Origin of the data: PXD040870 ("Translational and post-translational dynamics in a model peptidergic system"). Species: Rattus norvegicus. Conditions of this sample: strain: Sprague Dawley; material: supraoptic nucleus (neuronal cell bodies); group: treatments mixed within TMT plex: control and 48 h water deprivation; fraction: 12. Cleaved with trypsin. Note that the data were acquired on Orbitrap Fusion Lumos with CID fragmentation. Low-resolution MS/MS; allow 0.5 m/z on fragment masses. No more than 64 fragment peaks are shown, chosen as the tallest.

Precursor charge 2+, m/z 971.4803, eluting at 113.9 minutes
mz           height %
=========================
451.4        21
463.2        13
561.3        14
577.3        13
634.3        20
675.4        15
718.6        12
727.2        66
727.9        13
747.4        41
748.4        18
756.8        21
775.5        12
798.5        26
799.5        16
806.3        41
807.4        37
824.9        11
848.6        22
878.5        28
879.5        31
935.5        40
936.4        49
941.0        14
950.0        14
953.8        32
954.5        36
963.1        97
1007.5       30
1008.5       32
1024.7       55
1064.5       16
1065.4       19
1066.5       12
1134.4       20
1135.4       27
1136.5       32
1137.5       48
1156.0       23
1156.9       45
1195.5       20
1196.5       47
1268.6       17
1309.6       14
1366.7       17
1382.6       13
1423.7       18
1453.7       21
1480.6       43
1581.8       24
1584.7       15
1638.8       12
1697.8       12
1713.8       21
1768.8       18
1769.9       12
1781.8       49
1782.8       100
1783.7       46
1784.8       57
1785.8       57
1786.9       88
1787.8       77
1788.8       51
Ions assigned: 463.2 (b(2)+) | 561.3 (y(5)+) | 577.3 (b(4)+) | 634.3 (b(5)+) | 675.4 (y(6)+) | 747.4 (b(6)+) | 748.4 (b(6)+ isotope) | 806.3 (y(7)+) | 878.5 (b(7)+) | 935.5 (y(8)+) | 1007.5 (b(8)+) | 1064.5 (y(9)+) | 1136.5 (b(9)+) | 1195.5 (y(10)+)
Plausible peptides: {"[TMTpro]-GTGGGLMEEMNAMLAR": "almost certain, 99%"}
Backbone bonds with an ion: 9 of 15
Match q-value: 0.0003
Observed mass: 1940.946 Da
Order not shown by the fragments: G1-T2, A12-R16